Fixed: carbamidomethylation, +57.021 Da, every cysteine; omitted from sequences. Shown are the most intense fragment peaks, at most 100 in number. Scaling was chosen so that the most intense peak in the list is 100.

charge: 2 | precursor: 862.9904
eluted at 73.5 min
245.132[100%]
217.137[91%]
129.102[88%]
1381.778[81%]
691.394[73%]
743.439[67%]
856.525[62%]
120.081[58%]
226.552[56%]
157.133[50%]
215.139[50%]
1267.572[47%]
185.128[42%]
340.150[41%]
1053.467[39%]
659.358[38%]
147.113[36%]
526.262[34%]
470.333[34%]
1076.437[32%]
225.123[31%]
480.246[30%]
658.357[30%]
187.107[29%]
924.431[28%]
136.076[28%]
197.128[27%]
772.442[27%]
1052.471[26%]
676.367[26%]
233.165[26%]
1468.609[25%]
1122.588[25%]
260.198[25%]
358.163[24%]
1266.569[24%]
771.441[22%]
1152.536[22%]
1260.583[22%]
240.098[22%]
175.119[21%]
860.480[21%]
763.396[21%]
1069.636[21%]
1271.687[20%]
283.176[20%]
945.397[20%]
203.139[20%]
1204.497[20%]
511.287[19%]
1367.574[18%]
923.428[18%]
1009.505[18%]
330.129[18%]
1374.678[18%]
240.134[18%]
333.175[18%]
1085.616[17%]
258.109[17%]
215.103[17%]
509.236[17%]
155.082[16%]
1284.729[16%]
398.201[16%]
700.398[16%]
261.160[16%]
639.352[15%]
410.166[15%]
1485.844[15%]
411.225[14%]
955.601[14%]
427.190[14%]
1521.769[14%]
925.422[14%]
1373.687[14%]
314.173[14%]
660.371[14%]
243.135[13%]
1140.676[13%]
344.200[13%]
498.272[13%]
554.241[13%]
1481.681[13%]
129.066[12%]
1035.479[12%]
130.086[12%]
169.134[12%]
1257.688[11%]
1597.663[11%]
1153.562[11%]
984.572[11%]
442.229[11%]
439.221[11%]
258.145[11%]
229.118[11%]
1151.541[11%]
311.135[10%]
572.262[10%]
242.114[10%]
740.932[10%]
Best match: MIVPGSANVIGGQGAIIK
P(correct): 0.99
Calculated mass: 1723.9655 Da
Matched intensity: 31%
Backbone bonds with an ion: 11 of 17
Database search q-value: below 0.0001
Protein match: Amidohydrolase, imidazolonepropionase (Ferpe_0662, H9UB97)
Location: 113-130
Organism: Fervidobacterium pennivorans
Neutral mass: 1723.966 Da
Termini: one end was not made by the enzyme
Residues whose order the peaks leave open: M1-I2, G11-I16
Peak annotations:
* 245.132 = b2
* 217.137 = a2
* 129.102 = y1-H2O
* 1381.778 = y15
* 691.394 = y15^2
* 743.439 = y8
* 856.525 = y9
* 147.113 = y1
* 526.262 = int PGSANV
* 260.198 = y2
* 1069.636 = y11
* 1284.729 = y14
* 955.601 = y10
* 427.190 = int PGSAN
* 1140.676 = y12
* 344.200 = b3
* 498.272 = b5
* 130.086 = y1-NH3
* 242.114 = int PGS
* 740.932 = y16^2

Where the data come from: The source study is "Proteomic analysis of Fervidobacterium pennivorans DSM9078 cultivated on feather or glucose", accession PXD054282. The material is from Fervidobacterium pennivorans DSM 9078. Digested with trypsin. The instrument used was Orbitrap Exploris 480.